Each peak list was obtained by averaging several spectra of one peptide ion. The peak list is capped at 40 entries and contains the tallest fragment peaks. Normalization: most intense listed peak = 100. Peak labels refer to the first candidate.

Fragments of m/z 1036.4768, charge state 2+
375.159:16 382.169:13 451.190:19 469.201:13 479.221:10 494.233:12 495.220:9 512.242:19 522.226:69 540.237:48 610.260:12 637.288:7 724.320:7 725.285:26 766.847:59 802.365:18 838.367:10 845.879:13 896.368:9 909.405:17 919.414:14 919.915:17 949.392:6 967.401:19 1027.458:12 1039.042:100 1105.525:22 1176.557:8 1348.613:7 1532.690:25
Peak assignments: [(522.226, "b5-H2O"), (766.847, "y16 2+"), (540.237, "b5"), (725.285, "y7"), (1532.690, "y16"), (1105.525, "y11"), (451.190, "b4-H2O"), (967.401, "b10"), (512.242, "a5"), (802.365, "y17 2+"), (919.915, "y19 2+ 13C"), (909.405, "y9"), (919.414, "y19 2+"), (469.201, "b4"), (382.169, "b3"), (845.879, "y18 2+"), (610.260, "y6"), (1027.458, "precursor-H2O 2+"), (838.367, "y8"), (479.221, "y5"), (896.368, "b9"), (1176.557, "y12"), (724.320, "b7"), (637.288, "b6"), (1348.613, "y14"), (949.392, "b10-H2O")]
Possible sequences:
1. AYFSAPSGDAPVALDMGSMGK - 0.99
Modifications: none
Formula: C90H138N22O30S2
Calculated mass: 2070.9391 Da
Bond coverage: 13 of 20
Order not fixed by the main ion series: A1-Y2, G8-D9, P11-V12, G17-K21

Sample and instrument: Species of origin: Zea mays. The peptide ions were fragmented by CID.